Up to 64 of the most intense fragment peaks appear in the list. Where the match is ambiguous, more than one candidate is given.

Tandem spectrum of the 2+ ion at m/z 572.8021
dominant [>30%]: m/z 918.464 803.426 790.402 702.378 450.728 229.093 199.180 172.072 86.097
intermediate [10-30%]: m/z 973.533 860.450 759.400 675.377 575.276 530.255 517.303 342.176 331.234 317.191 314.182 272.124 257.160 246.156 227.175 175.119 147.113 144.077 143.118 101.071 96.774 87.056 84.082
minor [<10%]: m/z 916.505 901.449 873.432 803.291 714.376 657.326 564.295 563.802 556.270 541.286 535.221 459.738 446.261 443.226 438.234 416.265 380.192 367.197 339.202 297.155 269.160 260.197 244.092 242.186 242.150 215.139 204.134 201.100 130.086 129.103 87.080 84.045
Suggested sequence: (+57.02)-GGGLTGQADAIK, 75%
Measured neutral mass: 1143.590 Da
Matched peaks:
mz,ion
147.113,y1+
260.197,y2+
331.234,y3+
446.261,y4+
517.303,y5+
702.378,y7+
803.426,y8+
916.505,y9+
973.533,y10+
172.072,b2+
229.093,b3+
342.176,b4+
443.226,b5+
129.103,y1-H2O+
130.086,y1-NH3+
242.186,y2-H2O+
87.056,a1+
144.077,a2+
201.100,a3+
314.182,a4+
563.802,p-H2O++
215.139,LT internal
84.045,immonium Q-NH3
84.082,immonium K-NH3
86.097,immonium L/I
101.071,immonium Q

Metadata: Proteins were cut into peptides with trypsin. How were the spectra acquired? On Q Exactive, using HCD.